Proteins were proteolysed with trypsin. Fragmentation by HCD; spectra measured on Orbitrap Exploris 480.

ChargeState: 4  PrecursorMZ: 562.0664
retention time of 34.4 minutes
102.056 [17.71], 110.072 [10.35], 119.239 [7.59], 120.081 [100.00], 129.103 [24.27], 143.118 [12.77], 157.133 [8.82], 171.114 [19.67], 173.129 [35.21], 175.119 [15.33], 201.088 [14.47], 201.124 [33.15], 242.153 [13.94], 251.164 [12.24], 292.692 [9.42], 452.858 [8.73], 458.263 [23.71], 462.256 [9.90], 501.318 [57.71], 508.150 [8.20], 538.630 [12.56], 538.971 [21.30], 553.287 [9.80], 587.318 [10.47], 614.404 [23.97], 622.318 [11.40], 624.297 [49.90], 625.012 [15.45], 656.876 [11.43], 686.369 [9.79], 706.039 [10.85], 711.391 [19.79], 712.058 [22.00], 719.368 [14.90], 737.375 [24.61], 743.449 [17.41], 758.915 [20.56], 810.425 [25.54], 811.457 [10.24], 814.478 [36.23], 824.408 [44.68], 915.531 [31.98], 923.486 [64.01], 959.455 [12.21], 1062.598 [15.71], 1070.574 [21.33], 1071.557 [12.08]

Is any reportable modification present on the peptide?
No.

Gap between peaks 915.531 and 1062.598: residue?
Gap 147.067: phenylalanine (F), residue mass 147.068.

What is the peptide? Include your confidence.
IGALARPEDIFFTAELPKTR, 99%

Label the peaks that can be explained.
{"immonium E": 102.056, "immonium F": 120.081, "a2": 143.118, "b2": 171.114, "y1": 175.119, "internal-AE": 201.088, "b3": 242.153, "y4^2": 251.164, "y8^2": 458.263, "b9^2": 462.256, "y4": 501.318, "y5": 614.404, "y19^3": 711.391, "y6": 743.449, "y7": 814.478, "y8": 915.531, "b9": 923.486, "y9": 1062.598}

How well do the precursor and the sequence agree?
Error in ppm: +4.4 (calculated m/z 562.0639).

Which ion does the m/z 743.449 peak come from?
You are looking at y6 at m/z 743.449, which corresponds to the last 6 residues (ELPKTR), charge 1+.

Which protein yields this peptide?
Acetyl-coenzyme A synthetase (acs, A0A6N7ISH7, Desulfofundulus thermobenzoicus), residues 635 to 654; number of other genes with the same peptide: 1.

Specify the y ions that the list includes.
y1, y4, y5, y6, y7, y8, y9 and y19.